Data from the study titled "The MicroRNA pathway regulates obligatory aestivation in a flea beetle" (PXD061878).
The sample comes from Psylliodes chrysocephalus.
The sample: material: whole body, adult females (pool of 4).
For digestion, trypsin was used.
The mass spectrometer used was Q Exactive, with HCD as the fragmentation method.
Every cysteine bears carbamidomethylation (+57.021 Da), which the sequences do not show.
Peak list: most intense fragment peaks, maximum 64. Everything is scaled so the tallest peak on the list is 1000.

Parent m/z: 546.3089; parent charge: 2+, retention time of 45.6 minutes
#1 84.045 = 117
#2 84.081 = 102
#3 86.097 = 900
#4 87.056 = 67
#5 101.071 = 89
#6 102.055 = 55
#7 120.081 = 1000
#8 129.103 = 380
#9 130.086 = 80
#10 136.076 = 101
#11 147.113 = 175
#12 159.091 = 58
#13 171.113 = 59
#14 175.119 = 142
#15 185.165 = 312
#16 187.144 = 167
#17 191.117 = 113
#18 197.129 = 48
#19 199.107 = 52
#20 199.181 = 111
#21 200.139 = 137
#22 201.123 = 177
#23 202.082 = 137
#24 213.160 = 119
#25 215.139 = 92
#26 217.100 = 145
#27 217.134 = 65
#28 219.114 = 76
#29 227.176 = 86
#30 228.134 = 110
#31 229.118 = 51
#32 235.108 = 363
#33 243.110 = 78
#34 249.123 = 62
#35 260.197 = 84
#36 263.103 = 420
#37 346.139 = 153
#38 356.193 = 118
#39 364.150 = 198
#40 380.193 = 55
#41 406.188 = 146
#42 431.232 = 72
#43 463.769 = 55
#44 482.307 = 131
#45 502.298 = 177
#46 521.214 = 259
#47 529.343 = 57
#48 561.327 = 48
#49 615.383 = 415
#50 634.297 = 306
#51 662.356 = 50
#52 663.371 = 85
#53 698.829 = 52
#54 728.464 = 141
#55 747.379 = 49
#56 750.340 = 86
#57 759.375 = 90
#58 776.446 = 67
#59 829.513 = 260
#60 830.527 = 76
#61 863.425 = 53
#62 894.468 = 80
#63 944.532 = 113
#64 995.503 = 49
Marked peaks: 84.05 imm(Q-NH3); 84.08 imm(K-NH3); 86.10 imm(L/I); 87.06 imm(N); 101.07 imm(Q); 120.08 imm(F); 129.10 y1-H2O; 130.09 y1-NH3; 147.11 y1; 187.14 internal-TL-CO; 197.13 internal-TL-H2O; 199.18 internal-LL-CO; 200.14 internal-LN-CO; 215.14 internal-TL; 227.18 internal-LL; 228.13 internal-LN; 235.11 a2; 243.11 internal-NQ; 260.20 y2; 263.10 b2; 346.14 b3-H2O; 356.19 internal-LNQ; 364.15 b3; 463.77 y8-H2O 2+; 502.30 y4; 615.38 y5; 728.46 y6; 829.51 y7; 944.53 y8
Call: FDTLLNQIK
P(correct): 99%
Also possible: -
Mods: none
Molecular formula: C50H82N12O15
Intensity explained: 64%
Bonds covered: 7 of 8
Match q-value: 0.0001
Protein: Eukaryotic translation initiation factor 4 gamma 3 (PSYICH_LOCUS8672, A0A9P0GFD5)
Residues: 820-828
Precursor neutral mass: 1090.603 Da
Stretches of unproven order: N6-Q7